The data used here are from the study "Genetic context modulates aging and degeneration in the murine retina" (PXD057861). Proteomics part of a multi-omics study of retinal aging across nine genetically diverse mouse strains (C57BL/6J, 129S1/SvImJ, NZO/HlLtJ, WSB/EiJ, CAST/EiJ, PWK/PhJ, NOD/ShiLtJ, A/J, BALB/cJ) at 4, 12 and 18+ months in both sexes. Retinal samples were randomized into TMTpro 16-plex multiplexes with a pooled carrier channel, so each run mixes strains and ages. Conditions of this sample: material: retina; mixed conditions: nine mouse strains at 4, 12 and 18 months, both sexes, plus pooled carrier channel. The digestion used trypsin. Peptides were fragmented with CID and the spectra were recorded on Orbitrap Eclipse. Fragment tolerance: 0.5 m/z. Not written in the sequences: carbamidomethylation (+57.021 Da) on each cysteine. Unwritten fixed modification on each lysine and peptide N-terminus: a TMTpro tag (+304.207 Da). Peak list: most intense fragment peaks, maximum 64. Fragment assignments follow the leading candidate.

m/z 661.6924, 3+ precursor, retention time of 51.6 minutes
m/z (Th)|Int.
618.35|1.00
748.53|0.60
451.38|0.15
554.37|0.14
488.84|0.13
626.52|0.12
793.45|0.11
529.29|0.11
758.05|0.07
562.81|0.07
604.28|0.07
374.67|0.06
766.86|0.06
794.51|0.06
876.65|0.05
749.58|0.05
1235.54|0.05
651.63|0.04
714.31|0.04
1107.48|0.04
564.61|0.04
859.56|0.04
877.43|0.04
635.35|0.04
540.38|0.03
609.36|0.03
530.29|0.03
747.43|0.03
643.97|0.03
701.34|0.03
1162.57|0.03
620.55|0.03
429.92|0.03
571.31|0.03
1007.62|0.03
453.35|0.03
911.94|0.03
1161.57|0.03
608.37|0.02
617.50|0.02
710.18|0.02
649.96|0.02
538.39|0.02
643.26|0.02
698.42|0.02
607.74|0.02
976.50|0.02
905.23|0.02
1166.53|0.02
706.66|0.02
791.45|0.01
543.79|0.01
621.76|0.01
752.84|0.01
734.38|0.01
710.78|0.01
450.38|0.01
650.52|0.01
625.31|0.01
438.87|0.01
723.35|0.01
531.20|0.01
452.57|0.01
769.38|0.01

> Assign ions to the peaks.
451.38 (y1 +K); 564.61 (y2 +I); 651.63 (y3 +S); 748.53 (y4 +P); 876.65 (y5 +Q); 1007.62 (y6 +M); 571.31 (b2 +EH); 453.35 (b5^2 +YGN); 488.84 (b6^2 +A); 1107.48 (b7 +M); 554.37 (b7^2); 1235.54 (b8 +Q); 618.35 (b8^2); 859.56 (y5-17); 452.57 (y1 iso1); 749.58 (y4 iso1)

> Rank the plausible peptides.
EHYGNAMQPSIK (99%)

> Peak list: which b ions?
b2, b5, b6, b7 and b8.

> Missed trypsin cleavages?
It has none.

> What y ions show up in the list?
y1, y2, y3, y4, y5 and y6.